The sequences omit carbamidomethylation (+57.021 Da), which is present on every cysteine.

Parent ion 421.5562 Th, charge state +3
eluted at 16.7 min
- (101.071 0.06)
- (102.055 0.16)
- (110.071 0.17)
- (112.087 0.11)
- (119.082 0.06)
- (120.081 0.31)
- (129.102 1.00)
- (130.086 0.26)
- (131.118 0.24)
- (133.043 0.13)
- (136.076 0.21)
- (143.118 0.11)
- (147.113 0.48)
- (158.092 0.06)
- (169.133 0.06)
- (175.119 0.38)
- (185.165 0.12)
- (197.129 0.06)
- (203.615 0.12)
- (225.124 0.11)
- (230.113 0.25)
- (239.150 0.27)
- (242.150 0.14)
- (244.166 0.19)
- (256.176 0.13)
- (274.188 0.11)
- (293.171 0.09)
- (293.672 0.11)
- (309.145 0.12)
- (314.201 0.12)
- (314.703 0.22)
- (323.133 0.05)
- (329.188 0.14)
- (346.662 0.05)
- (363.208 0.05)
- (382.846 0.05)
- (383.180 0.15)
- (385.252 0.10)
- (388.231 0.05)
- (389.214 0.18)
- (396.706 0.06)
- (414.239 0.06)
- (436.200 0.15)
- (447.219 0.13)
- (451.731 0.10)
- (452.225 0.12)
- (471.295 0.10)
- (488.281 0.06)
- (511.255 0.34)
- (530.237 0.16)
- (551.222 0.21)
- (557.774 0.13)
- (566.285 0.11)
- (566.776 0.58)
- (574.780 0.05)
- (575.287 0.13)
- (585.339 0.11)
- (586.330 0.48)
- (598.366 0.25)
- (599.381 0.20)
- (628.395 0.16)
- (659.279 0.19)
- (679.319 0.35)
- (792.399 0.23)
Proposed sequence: LQTQIKDCTR (confidence 99%)
Chemical formula: C51H91N17O18S | Error: +1.5 ppm | Matched intensity: 31% | Cleavages seen: 7 of 9 | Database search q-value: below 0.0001 | Observed mass: 1261.647 Da
Assignments:
y9-NH3++: 566.776
y1: 175.119
y5: 679.319
y8++: 511.255
y6: 792.399
y4: 551.222
y3: 436.200
b2: 242.150
imm C(cam): 133.043
y9++: 575.287
y7-NH3++: 452.225
b2-NH3: 225.124
y9-H2O++: 566.285
imm R-NH3: 112.087
int. TQIK: 471.295
y7-H2O++: 451.731
imm Q: 101.071
y6++: 396.706
b7++: 414.239
y1-NH3: 158.092

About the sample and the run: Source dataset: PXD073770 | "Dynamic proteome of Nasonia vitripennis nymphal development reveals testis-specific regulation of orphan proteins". The sample was sourced from Nasonia vitripennis. The digestion used trypsin. Acquisition was done on Q Exactive HF.